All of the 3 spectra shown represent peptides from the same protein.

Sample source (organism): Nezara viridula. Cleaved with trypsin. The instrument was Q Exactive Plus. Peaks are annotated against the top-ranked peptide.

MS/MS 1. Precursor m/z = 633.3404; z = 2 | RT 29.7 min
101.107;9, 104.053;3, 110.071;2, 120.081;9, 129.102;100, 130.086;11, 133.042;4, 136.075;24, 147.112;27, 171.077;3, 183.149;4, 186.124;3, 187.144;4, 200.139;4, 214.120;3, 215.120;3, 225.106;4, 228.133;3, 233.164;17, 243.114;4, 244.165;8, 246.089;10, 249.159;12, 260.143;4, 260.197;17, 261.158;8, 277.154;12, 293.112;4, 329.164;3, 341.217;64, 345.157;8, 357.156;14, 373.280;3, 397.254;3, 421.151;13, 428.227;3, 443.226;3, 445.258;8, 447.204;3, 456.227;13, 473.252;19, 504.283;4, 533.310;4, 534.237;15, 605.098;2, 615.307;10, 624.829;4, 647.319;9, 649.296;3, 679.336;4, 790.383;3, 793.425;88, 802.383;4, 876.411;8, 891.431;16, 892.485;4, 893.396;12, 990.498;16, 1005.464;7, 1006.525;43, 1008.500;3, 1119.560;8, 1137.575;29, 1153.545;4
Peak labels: y1 +K (147.112); y2 +I (260.197); y3 +I (373.280); y4 +C[Carbamidomethyl] (533.310); y6 +PY (793.425); y7 +V (892.485); y8 +N (1006.525); y9 +M (1137.575); b2 +KM (260.143); b4 +NV (473.252); b7 +PYC[Carbamidomethyl] (893.396); b7^2 (447.204); b9 +II (1119.560); y1-H2O (129.102); y1-NH3 (130.086); y5-NH3 (679.336); b2-NH3 (243.114); b3-NH3 (357.156); b4-NH3 (456.227); a1 (101.107); a4 (445.258); p-NH3^2 (624.829); internal NV-CO (186.124); internal NV (214.120); internal MN (246.089); internal MNV (345.157); internal PYC[Carbamidomethyl] (421.151); internal PYC[Carbamidomethyl]I (534.237); internal PYC[Carbamidomethyl]II (647.319); imm. M (104.053); imm. C(cam) (133.042); imm. Y (136.075)
Rank 1: KMNVPYC[Carbamidomethyl]IIK
Estimated probability: 99%

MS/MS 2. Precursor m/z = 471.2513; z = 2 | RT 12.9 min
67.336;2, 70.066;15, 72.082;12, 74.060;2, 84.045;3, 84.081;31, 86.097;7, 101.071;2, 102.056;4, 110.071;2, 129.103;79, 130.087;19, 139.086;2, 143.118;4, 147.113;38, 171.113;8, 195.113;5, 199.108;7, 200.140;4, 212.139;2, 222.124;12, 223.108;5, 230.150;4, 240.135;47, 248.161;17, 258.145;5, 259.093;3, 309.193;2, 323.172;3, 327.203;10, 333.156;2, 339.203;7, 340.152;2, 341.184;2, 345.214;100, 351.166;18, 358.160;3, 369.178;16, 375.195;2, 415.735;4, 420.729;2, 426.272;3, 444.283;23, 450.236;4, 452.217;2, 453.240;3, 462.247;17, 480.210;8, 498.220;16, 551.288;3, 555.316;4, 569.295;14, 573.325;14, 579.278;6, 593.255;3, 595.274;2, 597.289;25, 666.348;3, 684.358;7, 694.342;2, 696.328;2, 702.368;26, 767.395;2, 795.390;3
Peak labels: y1 +K (147.113); y2 +T (248.161); y3 +P (345.214); y4 +V (444.283); y5 +E (573.325); y6 +E (702.368); y7^2 +K (415.735); b2 +[Gln->pyro-Glu]-QK (240.135); b3 +E (369.178); b4 +E (498.220); b5 +V (597.289); b6 +P (694.342); b7 +T (795.390); y1-H2O (129.103); y1-NH3 (130.087); y2-H2O (230.150); y3-H2O (327.203); y4-H2O (426.272); y5-H2O (555.316); y6-H2O (684.358); b2-H2O (222.124); b2-NH3 (223.108); b3-H2O (351.166); b4-H2O (480.210); b5-H2O (579.278); a1 (84.045); a2 (212.139); a3 (341.184); a5 (569.295); a6 (666.348); a7 (767.395); p-H2O^2 (462.247); internal PT-CO (171.113); internal PT (199.108); internal KE (258.145); internal EE (259.093); internal EEV-H2O (340.152); internal EEV (358.160); imm. P (70.066); imm. V (72.082); imm. T (74.060); imm. K-NH3 (84.081); imm. Q (101.071); imm. E (102.056)
Rank 1: [Gln->pyro-Glu]-QKEEVPTK
Estimated probability: 99%

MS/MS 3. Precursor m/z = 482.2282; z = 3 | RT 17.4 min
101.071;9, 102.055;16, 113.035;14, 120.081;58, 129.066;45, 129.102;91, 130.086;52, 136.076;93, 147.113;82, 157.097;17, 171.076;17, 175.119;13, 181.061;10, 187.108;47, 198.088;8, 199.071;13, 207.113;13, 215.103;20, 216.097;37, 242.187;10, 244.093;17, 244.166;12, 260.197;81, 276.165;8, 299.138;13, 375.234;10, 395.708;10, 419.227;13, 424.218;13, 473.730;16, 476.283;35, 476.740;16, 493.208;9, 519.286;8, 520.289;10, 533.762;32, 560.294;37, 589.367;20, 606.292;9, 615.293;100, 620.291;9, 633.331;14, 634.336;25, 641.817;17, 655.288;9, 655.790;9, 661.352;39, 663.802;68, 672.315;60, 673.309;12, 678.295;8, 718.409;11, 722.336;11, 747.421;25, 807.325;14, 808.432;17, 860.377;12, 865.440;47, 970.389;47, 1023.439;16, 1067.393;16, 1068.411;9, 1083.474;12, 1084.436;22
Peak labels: y1 +K (147.113); y2 +I (260.197); y6^2 (419.227); y7^2 +D (476.740); y8^2 +N (533.762); y9^2 +Y (615.293); y10^2 +N (672.315); b2 +TN (216.097); b4 +YN (493.208); y1-H2O (129.102); y1-NH3 (130.086); y2-H2O (242.187); y9-H2O^2 (606.292); y10-NH3^2 (663.802); b2-H2O (198.088); b2-NH3 (199.071); imm. E (102.055); imm. Y (136.076)
Rank 1: TNYNDRYEEIK
Estimated probability: 99%

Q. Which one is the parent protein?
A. 60S ribosomal protein L7a (NEZAVI_LOCUS724, A0A9P0H139).

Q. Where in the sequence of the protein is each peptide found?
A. QKEEVPTK (126-133), KMNVPYCIIK (178-187), TNYNDRYEEIK (226-236).

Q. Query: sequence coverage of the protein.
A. Sequence coverage is 11% (29 of 268 residues).